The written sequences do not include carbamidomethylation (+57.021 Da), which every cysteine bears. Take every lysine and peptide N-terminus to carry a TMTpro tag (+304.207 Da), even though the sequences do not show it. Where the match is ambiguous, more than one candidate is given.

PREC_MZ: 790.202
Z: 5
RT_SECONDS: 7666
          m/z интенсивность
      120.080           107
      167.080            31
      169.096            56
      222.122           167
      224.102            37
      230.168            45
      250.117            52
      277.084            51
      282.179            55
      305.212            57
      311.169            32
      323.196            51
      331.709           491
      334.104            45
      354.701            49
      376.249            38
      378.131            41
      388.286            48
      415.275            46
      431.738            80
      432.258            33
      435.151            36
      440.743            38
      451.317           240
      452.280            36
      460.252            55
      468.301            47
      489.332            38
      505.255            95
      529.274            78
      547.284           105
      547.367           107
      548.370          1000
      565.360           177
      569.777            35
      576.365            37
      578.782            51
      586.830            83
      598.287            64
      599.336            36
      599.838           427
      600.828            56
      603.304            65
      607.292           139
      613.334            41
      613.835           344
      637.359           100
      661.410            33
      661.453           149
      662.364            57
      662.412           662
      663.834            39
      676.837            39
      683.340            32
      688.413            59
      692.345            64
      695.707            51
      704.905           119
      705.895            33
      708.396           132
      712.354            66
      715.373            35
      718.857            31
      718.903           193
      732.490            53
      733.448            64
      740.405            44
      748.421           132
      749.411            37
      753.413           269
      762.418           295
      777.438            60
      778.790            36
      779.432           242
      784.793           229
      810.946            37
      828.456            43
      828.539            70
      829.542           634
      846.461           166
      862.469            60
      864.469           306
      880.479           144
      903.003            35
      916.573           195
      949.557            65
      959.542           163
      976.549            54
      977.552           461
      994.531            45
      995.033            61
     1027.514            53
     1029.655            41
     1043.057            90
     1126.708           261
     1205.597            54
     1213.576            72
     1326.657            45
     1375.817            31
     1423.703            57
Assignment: FGQAATM[Oxidation]EGIGAIGGT[Phospho]PPAFNRPAPGAEFAPNK
Confidence: very likely
Formula: C161[13C]14H271N42[15N]4O53PS
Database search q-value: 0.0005
Neutral mass: 3945.974 Da
Residues whose order the peaks leave open: G2-Q3, E8-G9, G11-T16, P18-F29
Peak labels:
y3	662.412
y3^2	331.709
b5	779.432
y1	451.317
y2	565.360
b6	880.479
b4	708.396
immonium F	120.080
b3	637.359
y17^2	1043.057
b9	1213.576
y4	733.448
y16^2+i	995.033
b6-H2O	862.469
tag ion	305.212
b7	1027.514
y3-NH3^2	323.196
y17^3	695.707
internal-M[Oxidation]EG	334.104
y16^2	994.531
b10	1326.657
internal-TM[Oxidation]E	378.131
b1	452.280
internal-TM[Oxidation]EG	435.151

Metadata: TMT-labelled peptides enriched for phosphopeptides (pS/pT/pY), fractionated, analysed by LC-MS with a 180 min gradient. Conditions of this sample: fraction: 6. Cleaved with trypsin. Which fragmentation method? HCD.